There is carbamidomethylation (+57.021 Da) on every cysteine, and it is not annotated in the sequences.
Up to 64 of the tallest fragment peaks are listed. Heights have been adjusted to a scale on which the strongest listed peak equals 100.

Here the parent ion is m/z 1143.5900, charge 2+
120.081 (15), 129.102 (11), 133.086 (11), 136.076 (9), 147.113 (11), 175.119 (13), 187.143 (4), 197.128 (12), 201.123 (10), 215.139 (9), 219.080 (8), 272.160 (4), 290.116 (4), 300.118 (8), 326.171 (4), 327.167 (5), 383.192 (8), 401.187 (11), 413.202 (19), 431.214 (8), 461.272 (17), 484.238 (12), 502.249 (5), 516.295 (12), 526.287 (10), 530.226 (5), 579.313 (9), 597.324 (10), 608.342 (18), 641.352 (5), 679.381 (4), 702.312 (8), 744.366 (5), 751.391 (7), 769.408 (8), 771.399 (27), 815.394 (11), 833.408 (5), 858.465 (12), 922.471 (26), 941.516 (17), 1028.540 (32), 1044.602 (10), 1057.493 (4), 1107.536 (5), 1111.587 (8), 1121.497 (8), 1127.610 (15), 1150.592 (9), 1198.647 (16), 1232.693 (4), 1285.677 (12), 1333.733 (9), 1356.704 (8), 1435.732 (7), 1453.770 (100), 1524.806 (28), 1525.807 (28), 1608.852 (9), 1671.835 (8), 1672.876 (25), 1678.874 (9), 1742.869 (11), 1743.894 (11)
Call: LTESLAM[Oxidation]APASAVSGLYFSNLK
How sure: probable, 90%
Also possible: nothing close
Mods: oxidation on M7; Formula: C102H164N24O33S; Precursor error: +1.8 ppm; Intensity explained: 68%; Taxon: Homo sapiens; Measured neutral mass: 2285.165 Da; Residues whose order the peaks leave open: L1-T2, E3-S4, G15-L16, S19-L21
Peaks accounted for: y14 (1453.770) | y9 (1028.540) | y15 13C (1525.807) | y15 (1524.806) | y6 (771.399) | b4-18 (413.202) | y5 (608.342) | y8 (941.516) | y4 (461.272) | y11 (1198.647) | F immonium (120.081) | y10 (1127.610) | b2-18 (197.128) | y12 (1285.677) | b8-18 (815.394) | y17 (1742.869) | y1 (147.113) | y1-18 (129.102) | internal SL (201.123) | b5-18 (526.287) | b6-18 (597.324) | y17-64 (1678.874) | b2 (215.139) | Y immonium (136.076) | b8-64 (769.408) | precursor-64(2+) (1111.587) | y16 (1671.835) | y13 (1356.704) | b4 (431.214) | internal AM[Oxidation] (219.080) | b7-18 (744.366) | b8 (833.408) | internal APAS (327.167) | internal AM[Oxidation]A (290.116) | internal SLA (272.160) | a2 (187.143) | b3-18 (326.171)

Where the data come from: The sample derives from Homo sapiens. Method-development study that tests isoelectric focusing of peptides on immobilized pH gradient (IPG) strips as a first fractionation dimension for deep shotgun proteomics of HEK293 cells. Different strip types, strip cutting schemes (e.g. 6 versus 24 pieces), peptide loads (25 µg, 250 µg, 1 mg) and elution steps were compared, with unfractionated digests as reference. The sample: run type: fraction series; strain: HEK293; material: cells; dose: 250 µg peptide; fraction: 04. Proteolysis was carried out with trypsin. Tandem mass spectra were obtained by HCD.